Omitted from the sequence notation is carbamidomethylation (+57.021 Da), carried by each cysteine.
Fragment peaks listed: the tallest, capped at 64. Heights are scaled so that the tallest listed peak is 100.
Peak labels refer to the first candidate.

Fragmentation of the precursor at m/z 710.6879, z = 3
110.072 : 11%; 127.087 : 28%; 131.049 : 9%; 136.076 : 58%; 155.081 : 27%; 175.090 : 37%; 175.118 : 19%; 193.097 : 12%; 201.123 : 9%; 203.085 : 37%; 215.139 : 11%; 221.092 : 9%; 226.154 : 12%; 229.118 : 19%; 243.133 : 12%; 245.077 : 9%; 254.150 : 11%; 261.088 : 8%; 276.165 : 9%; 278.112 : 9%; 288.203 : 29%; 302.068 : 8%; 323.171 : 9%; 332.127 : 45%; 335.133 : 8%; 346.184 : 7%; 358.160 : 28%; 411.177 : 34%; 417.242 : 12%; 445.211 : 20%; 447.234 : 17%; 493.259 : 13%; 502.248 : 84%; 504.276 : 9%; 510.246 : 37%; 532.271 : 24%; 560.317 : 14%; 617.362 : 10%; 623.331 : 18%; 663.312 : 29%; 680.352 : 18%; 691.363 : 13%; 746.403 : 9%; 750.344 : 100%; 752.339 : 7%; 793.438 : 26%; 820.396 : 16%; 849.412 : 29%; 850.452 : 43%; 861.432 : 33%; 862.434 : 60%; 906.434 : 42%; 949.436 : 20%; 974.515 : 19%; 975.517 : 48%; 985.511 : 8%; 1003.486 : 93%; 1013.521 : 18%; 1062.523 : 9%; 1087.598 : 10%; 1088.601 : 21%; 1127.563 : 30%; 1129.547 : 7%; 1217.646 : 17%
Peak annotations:
175.118	y1 +R
288.203	y2 +I
417.242	y3 +E
532.271	y4 +D
663.312	y5 +M
750.344	y6 +S
849.412	y7 +V
906.434	y8 +G
1003.486	y9 +P
502.248	y9^2+
411.177	b3 +SWH
510.246	b4 +V
623.331	b5 +L
680.352	b6 +G
793.438	b7 +L
850.452	b8 +G
1013.521	b9 +Y
1127.563	b10 +N
445.211	y8-NH3^2+
127.087	int PG-CO
155.081	int PG
193.097	int GY-CO
215.139	int EI-CO
221.092	int GY
243.133	int EI
245.077	int DE
254.150	int PGV
278.112	int YN
335.133	int GYN
358.160	int DEI
110.072	H immonium
136.076	Y immonium
Hits:
- SWHVLGLGYNPGVSMDEIR [0.99]
Mods: none
Monoisotopic mass: 2129.0364 Da
Error: +2.6 ppm
Backbone bonds with an ion: 16 of 18
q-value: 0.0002
Apparently also in the isolation window: AMELIDELEVTR (2+, m/z 709.86): b2 203.085, y2 276.165, b3 332.127, y4 504.276, y5 617.362, y6 746.403, y7 861.432, y8 974.515, y9 1087.598

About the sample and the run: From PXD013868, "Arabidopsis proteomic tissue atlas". Species of origin: Arabidopsis thaliana. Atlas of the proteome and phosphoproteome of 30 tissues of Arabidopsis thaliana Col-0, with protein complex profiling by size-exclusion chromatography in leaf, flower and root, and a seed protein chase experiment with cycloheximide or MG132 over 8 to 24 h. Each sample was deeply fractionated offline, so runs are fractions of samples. Conditions of this sample: strain: Columbia-0; genotype: wild type. The protease here was trypsin. Instrument: Q Exactive HF, HCD.